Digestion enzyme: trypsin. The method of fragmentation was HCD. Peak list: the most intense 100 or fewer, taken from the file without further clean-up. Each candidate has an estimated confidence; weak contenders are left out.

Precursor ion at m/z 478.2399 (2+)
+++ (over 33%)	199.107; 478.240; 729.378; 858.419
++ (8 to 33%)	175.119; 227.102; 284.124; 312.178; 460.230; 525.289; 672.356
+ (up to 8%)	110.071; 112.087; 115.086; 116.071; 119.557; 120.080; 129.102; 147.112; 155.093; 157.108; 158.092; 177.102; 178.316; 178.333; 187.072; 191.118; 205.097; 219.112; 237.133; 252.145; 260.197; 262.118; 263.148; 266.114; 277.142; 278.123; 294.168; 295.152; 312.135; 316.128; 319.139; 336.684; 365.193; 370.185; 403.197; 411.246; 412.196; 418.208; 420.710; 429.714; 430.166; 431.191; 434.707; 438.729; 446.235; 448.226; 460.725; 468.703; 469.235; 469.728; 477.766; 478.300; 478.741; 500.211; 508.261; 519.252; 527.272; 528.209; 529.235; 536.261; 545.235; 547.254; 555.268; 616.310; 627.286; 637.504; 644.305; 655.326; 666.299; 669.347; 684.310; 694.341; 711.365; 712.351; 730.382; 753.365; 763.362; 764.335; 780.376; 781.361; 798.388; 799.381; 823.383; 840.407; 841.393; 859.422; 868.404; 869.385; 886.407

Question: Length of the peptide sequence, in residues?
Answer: The peptide is 8 residues long.

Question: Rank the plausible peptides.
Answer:
1. PEGFNVHR [confident]

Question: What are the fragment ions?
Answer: 110.071 H immonium; 112.087 R-NH3 immonium; 120.080 F immonium; 157.108 y_1-H2O; 158.092 y_1-NH3; 175.119 y_1; 177.102 GF-CO internal; 187.072 EG internal; 199.107 a_2; 205.097 GF internal; 227.102 b_2; 237.133 VH internal; 262.118 FN internal; 263.148 y_4 2+; 266.114 b_3-H2O; 284.124 b_3; 294.168 y_2-H2O; 295.152 y_2-NH3; 312.178 y_2; 319.139 GFN internal; 336.684 y_5 2+; 365.193 y_6 2+; 403.197 a_4; 411.246 y_3; 418.208 GFNV internal; 420.710 y_7-H2O 2+; 429.714 y_7 2+; 431.191 b_4; 469.235 parent-H2O 2+; 469.728 parent-NH3 2+; 478.240 parent 2+; 478.741 parent 2+ iso1; 508.261 y_4-NH3; 525.289 y_4; 528.209 b_5-NH3; 545.235 b_5; 616.310 a_6; 644.305 b_6; 655.326 y_5-NH3; 672.356 y_5; 712.351 y_6-NH3; 729.378 y_6; 730.382 y_6 iso1; 753.365 a_7; 764.335 b_7-NH3; 781.361 b_7; 840.407 y_7-H2O; 841.393 y_7-NH3; 858.419 y_7; 859.422 y_7 iso1

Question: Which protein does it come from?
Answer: 2-oxoglutarate dehydrogenase, mitochondrial (FGENESH: predicted gene_11.277, A0A0K3CN74, Rhodotorula toruloides), residues 731 to 738; it is shared, with other genes numbering 2.

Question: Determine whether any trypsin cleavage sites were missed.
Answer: There are none.

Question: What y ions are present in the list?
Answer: y1, y2, y3, y4, y5, y6 and y7.

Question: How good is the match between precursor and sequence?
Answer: The calculated m/z equals 478.2409; accordingly, the error equals -2.0 ppm.